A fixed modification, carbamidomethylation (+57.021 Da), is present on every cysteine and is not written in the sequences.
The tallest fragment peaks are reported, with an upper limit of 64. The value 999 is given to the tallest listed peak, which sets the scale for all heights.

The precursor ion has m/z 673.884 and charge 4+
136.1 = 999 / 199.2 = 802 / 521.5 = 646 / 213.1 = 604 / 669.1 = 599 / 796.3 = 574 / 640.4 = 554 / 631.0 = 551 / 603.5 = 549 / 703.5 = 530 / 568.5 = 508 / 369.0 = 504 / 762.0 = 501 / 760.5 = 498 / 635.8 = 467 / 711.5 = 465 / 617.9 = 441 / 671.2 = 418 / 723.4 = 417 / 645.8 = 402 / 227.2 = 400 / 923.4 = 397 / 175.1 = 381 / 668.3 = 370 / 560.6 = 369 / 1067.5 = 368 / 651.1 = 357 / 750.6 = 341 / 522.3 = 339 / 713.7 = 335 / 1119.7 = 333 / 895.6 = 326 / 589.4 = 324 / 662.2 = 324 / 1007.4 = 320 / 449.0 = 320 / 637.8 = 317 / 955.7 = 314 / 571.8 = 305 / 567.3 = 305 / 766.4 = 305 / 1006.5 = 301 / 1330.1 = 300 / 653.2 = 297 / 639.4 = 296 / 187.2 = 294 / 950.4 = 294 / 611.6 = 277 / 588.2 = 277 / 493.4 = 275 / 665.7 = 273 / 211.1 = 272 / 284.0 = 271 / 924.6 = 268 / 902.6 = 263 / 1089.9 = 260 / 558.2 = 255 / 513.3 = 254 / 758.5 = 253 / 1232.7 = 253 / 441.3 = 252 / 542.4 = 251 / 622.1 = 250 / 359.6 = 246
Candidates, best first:
1. LIPLMILAALEGKPLPVYGDGLNER (99%)
Neutral mass: 2691.507 Da
Order taken from the database: P3-M5, A8-K13, P16-V17, G21-E24
Fragment assignments: 136.1 (immonium Y), 175.1 (y1), 199.2 (a2), 227.2 (b2), 513.3 (y4-H2O), 568.5 (b5), 588.2 (y5), 665.7 (y12²⁺), 703.5 (y6), 760.5 (y7), 923.4 (y8), 950.4 (y18²⁺), 1006.5 (y19²⁺), 1119.7 (y10), 1232.7 (y11)

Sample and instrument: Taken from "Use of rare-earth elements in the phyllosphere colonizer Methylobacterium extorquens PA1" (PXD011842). The origin of the sample is Methylorubrum extorquens PA1. Cleavage enzyme: trypsin. The instrument in this experiment was Orbitrap Fusion; ions were fragmented by HCD. Expect fragment mass errors of up to 0.5 m/z.